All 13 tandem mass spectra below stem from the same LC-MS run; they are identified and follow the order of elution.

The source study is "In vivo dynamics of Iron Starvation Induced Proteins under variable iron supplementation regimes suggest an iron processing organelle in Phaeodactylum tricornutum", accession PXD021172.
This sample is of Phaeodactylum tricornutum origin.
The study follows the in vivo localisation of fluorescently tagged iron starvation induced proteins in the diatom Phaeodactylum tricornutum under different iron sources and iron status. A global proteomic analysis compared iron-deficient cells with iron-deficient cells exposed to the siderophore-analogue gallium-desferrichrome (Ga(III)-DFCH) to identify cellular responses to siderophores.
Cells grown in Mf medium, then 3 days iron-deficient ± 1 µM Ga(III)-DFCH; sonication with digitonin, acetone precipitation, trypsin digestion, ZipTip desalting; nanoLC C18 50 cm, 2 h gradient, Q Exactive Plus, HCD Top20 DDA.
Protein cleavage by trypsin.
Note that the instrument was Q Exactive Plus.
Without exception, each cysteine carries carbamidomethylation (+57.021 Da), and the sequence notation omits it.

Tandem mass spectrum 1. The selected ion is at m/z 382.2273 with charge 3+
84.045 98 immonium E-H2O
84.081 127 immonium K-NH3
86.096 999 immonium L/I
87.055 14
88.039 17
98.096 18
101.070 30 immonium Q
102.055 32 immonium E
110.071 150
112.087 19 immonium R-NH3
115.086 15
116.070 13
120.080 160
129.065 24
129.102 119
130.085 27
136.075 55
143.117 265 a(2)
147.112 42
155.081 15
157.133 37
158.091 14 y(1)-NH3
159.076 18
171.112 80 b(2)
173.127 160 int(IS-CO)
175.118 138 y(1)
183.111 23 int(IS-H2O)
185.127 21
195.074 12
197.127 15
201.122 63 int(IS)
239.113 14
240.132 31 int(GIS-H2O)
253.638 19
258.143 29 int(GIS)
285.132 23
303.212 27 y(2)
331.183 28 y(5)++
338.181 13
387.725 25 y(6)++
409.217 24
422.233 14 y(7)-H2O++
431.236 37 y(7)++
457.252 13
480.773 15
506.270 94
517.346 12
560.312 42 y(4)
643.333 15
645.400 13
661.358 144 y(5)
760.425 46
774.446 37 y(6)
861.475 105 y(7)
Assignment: LGISLTEQKR
Probability: 99%
Precursor mass error: -1.0 ppm

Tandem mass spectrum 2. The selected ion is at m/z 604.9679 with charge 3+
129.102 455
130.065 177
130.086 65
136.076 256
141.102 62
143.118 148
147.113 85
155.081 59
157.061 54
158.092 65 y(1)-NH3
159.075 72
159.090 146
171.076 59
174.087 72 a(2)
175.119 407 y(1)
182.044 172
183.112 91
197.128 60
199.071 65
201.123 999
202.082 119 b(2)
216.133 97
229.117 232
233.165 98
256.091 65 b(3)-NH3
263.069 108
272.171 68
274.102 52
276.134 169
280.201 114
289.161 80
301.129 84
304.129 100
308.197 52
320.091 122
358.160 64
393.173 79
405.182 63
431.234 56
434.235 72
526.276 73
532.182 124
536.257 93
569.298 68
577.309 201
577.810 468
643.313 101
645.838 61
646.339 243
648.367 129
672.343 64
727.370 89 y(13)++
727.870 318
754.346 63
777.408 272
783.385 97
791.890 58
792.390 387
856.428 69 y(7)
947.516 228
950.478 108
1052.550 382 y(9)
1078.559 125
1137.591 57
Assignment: NSASDASKPVTNTFFAR
Probability: 90%
Precursor mass error: +0.9 ppm
Looks chimeric with: DM(ox)GIETIATSR, charge 2, m/z 605.29; its peaks: b(2) 263.069, b(3) 320.091, y(4) 434.235, y(6) 648.367, y(7) 777.408, y(9) 947.516

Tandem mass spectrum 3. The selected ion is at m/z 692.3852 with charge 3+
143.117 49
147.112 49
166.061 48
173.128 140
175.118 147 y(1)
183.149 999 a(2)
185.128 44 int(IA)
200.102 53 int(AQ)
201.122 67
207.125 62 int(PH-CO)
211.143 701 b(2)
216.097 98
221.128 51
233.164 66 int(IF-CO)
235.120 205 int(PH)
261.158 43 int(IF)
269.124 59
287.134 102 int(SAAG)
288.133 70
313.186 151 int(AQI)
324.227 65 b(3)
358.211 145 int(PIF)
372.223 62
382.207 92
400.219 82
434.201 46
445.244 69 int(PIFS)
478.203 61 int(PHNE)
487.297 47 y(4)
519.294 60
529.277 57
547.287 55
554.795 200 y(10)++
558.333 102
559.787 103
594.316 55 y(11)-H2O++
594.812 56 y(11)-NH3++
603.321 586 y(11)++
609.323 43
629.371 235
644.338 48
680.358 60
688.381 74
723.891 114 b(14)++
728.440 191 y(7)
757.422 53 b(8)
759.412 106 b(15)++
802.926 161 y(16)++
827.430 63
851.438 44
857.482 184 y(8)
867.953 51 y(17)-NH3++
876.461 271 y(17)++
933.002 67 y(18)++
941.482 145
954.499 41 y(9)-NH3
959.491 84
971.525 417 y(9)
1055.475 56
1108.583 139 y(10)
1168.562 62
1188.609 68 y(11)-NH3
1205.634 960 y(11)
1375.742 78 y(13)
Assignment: IPIFSAAGLPHNEVAAQIAR
Probability: 99%
Precursor mass error: +0.7 ppm

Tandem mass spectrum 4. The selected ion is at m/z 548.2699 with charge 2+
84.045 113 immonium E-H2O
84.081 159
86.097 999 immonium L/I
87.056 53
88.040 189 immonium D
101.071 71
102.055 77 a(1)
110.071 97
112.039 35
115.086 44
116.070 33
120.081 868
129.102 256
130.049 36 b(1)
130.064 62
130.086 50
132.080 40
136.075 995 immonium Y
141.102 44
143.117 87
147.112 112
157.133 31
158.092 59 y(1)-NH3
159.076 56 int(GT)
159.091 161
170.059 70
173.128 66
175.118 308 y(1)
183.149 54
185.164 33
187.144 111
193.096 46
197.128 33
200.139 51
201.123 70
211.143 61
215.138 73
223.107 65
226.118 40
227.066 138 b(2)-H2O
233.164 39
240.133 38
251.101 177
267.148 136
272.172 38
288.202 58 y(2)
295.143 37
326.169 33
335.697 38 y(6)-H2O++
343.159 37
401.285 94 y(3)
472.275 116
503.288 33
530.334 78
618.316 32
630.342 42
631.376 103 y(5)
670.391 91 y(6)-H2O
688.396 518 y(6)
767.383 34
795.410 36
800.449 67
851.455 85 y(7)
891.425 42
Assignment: (ac)-SDYGTELLR
Probability: 99%
Precursor mass error: +0.8 ppm

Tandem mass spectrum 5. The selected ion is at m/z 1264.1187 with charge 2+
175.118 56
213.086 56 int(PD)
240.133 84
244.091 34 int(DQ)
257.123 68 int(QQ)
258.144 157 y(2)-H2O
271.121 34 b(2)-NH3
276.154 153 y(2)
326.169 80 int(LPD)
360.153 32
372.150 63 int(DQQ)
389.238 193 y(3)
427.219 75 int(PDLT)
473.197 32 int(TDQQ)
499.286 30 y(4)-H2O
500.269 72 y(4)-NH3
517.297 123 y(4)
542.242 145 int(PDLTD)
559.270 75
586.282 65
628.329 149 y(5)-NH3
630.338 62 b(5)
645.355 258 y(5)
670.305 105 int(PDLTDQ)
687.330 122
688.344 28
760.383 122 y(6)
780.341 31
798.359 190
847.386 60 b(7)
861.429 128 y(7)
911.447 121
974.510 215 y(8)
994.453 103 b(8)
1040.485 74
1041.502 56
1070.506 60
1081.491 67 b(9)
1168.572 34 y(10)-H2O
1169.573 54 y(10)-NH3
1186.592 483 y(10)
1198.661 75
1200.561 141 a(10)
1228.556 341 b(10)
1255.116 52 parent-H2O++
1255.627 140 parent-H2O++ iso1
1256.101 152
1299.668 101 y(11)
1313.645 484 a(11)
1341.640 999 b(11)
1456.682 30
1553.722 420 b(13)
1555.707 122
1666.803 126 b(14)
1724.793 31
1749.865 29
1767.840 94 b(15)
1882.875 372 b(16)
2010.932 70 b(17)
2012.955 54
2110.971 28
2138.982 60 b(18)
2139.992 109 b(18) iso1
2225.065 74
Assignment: MRLTQGCFSFLPDLTDQQIEK
Probability: 99%
Precursor mass error: -0.7 ppm

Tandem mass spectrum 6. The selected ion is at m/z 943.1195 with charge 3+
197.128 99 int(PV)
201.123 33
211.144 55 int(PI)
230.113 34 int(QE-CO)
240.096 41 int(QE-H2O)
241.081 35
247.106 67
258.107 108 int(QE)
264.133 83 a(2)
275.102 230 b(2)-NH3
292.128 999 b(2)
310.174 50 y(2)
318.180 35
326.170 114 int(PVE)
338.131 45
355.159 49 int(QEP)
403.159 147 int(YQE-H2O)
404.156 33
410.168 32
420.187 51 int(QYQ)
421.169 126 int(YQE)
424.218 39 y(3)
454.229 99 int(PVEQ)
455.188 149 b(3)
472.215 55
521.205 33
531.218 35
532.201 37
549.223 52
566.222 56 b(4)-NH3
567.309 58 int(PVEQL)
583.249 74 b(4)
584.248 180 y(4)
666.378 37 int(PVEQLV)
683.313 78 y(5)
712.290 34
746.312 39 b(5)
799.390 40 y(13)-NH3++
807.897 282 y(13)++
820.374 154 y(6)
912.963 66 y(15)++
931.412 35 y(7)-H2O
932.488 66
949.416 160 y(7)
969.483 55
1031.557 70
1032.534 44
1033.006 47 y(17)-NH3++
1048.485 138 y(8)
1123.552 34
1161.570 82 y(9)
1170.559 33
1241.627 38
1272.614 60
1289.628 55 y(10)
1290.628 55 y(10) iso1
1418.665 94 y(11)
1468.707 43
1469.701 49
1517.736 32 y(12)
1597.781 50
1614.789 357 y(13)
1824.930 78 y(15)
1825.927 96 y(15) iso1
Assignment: YQYQYQEPIPVEQLVEHVCNYK
Probability: 99%
Precursor mass error: +1.5 ppm

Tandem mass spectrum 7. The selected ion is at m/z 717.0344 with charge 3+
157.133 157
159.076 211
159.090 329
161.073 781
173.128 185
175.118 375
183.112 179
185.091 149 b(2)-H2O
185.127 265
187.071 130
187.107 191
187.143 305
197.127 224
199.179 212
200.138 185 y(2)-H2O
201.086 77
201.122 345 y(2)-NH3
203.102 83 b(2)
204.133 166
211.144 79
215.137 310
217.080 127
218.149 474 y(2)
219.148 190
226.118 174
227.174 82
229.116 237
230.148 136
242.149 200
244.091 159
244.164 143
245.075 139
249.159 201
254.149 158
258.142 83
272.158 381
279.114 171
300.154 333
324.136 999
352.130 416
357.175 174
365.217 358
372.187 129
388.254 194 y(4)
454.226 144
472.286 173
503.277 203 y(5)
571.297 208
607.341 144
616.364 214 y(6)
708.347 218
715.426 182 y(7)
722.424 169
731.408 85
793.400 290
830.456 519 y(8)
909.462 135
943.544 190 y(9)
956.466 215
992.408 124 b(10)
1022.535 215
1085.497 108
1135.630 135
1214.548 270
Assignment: TTLSNSGDTDLTIDVLDGLAK
Probability: 90%
Precursor mass error: +0.7 ppm

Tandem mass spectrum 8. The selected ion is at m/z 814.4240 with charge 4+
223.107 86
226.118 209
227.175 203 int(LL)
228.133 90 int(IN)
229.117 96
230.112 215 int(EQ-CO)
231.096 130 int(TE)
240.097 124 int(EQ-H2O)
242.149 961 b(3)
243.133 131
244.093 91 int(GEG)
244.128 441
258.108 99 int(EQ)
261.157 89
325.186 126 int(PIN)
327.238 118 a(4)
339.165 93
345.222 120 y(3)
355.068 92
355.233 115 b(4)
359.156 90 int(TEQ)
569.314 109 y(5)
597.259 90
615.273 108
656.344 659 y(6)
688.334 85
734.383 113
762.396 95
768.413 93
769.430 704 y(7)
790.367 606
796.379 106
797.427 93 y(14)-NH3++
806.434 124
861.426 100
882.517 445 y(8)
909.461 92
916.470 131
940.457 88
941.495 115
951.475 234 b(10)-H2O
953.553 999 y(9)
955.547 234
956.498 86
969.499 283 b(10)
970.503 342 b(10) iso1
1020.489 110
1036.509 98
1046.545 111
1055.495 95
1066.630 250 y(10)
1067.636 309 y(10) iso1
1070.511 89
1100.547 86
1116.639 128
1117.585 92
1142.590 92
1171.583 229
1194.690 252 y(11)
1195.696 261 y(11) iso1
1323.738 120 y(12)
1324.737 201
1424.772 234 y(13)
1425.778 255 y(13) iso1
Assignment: AGLLGEGNKEPINMGYWTEQIAILSSHGLR
Probability: 90%
Precursor mass error: +3.5 ppm

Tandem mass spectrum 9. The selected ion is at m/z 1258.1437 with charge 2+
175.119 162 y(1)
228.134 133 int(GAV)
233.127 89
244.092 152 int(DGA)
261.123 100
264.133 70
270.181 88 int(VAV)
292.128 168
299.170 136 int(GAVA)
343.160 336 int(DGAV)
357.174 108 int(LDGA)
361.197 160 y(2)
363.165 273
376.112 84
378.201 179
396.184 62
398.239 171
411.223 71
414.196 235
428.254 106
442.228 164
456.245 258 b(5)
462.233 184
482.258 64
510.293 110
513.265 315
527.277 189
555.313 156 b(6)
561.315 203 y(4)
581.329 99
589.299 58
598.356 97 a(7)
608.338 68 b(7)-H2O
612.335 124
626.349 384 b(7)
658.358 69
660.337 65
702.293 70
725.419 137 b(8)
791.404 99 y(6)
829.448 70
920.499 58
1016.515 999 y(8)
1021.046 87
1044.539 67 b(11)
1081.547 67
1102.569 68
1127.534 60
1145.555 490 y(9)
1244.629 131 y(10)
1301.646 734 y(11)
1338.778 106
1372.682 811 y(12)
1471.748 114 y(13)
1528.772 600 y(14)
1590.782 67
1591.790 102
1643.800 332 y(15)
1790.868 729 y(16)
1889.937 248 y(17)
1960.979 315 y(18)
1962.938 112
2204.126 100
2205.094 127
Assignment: VLDGAVAVFDGVAGVEPQTETVWR
Probability: 99%
Precursor mass error: -1.0 ppm

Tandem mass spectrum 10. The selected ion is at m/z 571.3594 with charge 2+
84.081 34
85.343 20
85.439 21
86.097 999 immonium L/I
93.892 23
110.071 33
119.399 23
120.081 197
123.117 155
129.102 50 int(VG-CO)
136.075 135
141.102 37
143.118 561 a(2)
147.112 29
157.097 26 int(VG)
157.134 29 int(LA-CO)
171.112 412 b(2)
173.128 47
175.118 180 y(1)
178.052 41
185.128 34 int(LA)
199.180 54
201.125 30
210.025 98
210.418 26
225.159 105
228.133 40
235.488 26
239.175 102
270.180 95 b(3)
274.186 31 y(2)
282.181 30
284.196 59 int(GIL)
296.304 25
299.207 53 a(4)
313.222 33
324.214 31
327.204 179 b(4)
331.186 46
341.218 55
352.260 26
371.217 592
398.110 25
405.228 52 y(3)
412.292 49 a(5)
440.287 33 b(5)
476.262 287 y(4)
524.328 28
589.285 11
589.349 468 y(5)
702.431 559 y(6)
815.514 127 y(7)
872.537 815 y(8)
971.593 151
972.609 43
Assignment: GLVGILLAMVR
Probability: 99%
Precursor mass error: -0.9 ppm

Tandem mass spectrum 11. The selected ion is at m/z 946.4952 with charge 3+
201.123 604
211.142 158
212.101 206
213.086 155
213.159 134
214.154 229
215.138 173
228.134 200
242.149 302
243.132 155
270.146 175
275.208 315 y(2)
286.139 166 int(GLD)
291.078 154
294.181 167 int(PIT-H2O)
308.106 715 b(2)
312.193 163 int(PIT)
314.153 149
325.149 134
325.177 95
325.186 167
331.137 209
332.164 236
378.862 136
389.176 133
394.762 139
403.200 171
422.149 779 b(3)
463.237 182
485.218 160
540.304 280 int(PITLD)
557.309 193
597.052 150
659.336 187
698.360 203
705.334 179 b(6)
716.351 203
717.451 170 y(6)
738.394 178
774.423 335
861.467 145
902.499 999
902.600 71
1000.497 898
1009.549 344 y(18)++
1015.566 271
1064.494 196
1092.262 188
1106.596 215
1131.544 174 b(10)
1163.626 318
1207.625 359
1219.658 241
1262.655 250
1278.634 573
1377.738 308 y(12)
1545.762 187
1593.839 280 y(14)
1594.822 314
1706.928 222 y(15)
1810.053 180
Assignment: FCNLGLDPITLDTGLFDEVTEIVKK
Probability: 90%
Precursor mass error: +2.4 ppm

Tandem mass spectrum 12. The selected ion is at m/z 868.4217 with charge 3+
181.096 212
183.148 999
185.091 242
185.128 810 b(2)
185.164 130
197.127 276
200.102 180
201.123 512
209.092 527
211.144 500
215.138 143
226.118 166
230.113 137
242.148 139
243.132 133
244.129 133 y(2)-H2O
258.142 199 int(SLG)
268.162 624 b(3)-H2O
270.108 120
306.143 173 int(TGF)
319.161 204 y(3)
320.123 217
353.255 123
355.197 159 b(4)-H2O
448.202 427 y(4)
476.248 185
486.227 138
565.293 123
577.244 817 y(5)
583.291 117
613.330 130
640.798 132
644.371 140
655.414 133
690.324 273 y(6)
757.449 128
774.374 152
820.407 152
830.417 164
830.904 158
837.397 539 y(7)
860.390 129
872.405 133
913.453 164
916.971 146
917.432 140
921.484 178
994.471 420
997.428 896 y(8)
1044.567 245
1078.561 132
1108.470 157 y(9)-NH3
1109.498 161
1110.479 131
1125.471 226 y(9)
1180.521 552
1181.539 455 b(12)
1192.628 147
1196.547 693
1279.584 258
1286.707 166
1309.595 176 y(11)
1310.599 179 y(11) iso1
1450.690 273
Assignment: ALTSMTGFSLGDILAQCFIEEGDK
Probability: 90%
Precursor mass error: +5.3 ppm

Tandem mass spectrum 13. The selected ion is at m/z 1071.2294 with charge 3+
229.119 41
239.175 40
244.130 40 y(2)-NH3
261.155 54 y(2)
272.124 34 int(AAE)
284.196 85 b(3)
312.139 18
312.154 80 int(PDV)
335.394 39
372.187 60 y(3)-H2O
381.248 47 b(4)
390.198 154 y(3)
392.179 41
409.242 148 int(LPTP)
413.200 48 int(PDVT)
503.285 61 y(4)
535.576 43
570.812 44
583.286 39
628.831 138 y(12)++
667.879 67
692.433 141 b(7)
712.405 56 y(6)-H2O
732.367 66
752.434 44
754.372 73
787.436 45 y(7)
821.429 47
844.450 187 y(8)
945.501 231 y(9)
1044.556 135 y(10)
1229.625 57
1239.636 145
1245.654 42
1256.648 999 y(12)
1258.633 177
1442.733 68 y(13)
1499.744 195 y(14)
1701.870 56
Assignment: VALPTPLPFVFTSAAEAGWPDVTGGNLIENK
Probability: 90%
Precursor mass error: +1.9 ppm